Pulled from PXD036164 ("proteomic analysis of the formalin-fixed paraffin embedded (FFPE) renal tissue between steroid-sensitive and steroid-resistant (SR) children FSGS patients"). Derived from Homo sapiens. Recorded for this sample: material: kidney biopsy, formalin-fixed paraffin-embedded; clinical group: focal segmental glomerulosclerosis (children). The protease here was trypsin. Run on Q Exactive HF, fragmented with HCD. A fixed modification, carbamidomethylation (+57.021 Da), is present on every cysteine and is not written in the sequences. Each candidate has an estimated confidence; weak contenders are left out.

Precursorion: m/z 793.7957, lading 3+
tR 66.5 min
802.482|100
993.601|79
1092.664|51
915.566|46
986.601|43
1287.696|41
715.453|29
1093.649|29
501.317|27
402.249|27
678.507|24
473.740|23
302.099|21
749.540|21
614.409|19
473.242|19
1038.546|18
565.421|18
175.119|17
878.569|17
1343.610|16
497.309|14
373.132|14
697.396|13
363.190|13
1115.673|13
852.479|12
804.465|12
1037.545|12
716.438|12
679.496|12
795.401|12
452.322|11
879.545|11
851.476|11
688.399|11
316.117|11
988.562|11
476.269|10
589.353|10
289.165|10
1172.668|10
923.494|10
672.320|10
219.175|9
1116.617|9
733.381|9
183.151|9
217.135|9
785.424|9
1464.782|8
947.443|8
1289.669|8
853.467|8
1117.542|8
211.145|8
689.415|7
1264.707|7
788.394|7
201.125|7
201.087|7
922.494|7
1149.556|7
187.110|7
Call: K[+14.0157]PLVIIAEDVDGEALSTLVLNR
Estimated probability: 0.85
Close rivals: another sequence or form (0.15)
Formula: C106H183N27O34 | Calculated mass: 2378.3421 Da | Error: +9.7 ppm | Protein's organism: Homo sapiens
Assigned peaks: y1 (175.119), y2 (289.165), y3 (402.249), y4 (501.317), y5 (614.409), y6 (715.453), y7 (802.482), y8 (915.566), y9 (986.601), y11 (1172.668), y12 (1287.696), b4 (452.322), b7 (749.540), b8 (878.569), b9 (993.601), b9^2+ (497.309), b10 (1092.664), b12 (1264.707), b13^2+ (697.396), b14 (1464.782), PL-CO internal (183.151), AE internal (201.087), LS internal (201.125), PL internal (211.145), DGE internal (302.099), AED internal (316.117)